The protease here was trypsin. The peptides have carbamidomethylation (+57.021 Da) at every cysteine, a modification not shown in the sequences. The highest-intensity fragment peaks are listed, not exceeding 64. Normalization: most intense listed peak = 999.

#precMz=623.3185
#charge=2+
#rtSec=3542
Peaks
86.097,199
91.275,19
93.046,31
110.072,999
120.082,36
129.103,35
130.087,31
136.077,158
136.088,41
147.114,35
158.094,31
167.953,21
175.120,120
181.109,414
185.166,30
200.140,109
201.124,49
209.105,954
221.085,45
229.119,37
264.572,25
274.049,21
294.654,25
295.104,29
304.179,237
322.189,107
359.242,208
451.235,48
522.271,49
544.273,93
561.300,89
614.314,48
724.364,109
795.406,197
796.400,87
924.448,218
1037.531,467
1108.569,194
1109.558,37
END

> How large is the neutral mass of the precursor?
(m/z − 1.00728) × 2 = 1244.622 Da.

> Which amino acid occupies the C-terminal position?
Residue: arginine (R).

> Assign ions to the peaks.
y1 +R at 175.120 | y3 +AL at 359.242 | y5 +SD at 561.300 | y6 +Y at 724.364 | y7 +A at 795.406 | y8 +E at 924.448 | y9 +L at 1037.531 | y10 +A at 1108.569 | b2 +HA at 209.105 | b3 +L at 322.189 | b4 +E at 451.235 | b5 +A at 522.271 | y1-NH3 at 158.094 | y5-NH3 at 544.273 | b3-H2O at 304.179 | a2 at 181.109 | p-H2O++ at 614.314 | immonium L/I at 86.097 | immonium H at 110.072 | immonium Y at 136.077

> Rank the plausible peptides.
HALEAYSDALR [highly likely, 90%]

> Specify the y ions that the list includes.
y1, y3, y5, y6, y7, y8, y9 and y10.

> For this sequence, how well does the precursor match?
+6.0 ppm, based on a calculated m/z of 623.3148.

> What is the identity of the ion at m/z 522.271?
You are looking at b5 at m/z 522.271, which corresponds to the first 5 residues (HALEA), charge 1+.